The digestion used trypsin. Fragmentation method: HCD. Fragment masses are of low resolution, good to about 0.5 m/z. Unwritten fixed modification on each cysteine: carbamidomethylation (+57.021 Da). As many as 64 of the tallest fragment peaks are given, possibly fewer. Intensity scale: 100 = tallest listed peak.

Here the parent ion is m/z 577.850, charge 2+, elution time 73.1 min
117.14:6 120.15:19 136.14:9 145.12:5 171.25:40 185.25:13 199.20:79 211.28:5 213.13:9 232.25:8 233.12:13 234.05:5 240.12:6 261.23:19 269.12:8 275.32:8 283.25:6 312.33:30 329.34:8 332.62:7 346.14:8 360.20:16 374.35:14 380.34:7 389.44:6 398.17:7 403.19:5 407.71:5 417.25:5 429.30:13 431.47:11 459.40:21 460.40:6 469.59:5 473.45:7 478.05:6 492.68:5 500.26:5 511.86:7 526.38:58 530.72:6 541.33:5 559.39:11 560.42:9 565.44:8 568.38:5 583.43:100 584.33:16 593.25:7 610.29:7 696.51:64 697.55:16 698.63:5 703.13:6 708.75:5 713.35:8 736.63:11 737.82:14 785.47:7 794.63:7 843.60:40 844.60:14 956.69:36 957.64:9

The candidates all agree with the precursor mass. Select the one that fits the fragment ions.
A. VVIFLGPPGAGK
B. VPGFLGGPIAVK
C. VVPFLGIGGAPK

Option A. How many b and y ions match? 11 for A, 1 for B and 3 for C.

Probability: 99%
Assigned peaks: 583.43 (y7); 199.20 (b2); 696.51 (y8); 526.38 (y6); 843.60 (y9); 171.25 (a2); 956.69 (y10); 312.33 (b3); 459.40 (b4); 120.15 (imm F); 584.33 (y7 iso1); 697.55 (y8 iso1); 844.60 (y9 iso1); 429.30 (y5); 431.47 (a4); 957.64 (y10 iso1); 275.32 (y3); 565.44 (y7-H2O); 460.40 (b4 iso1)